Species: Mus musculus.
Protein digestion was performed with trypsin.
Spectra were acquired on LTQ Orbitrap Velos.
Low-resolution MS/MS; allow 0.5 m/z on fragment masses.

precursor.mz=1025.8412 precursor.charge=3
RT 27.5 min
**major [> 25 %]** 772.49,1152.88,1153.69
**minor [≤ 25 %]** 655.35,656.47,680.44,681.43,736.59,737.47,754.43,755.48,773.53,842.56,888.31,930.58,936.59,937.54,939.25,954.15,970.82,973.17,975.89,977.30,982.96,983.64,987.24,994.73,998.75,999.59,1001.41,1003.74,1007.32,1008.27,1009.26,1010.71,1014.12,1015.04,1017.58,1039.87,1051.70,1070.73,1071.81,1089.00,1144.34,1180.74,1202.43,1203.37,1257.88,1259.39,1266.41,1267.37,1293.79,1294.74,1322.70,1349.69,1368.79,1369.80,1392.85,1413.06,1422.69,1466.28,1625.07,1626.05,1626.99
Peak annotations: y6 (680.44), y8 (936.59), y9 (1051.70), y10 (1180.74), y11 (1293.79), y12 (1392.85), y16^2 (939.25), y21^2 (1152.88), y22^2 (1202.43), y23^2 (1266.41), b7 (772.49), b16^2 (842.56), b20^2 (1070.73), b7-H2O (754.43), y17^2 or y27^3 (982.96), y6 13C (681.43), b7 13C (773.53), y8 13C (937.54), y11 13C (1294.74)
Peptide call: ESAEKQVPEGGSQVQEVLEDQKPVSYSK (prob. 90%)
Modified residues: none | Formula: C131H211N35O50 | Cleavages seen: 10 of 27 | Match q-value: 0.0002 | Species: Mus musculus | Residues the ladder does not order: E1-K5, P8-S12, Q13-E16, Q21-K22, P23-K28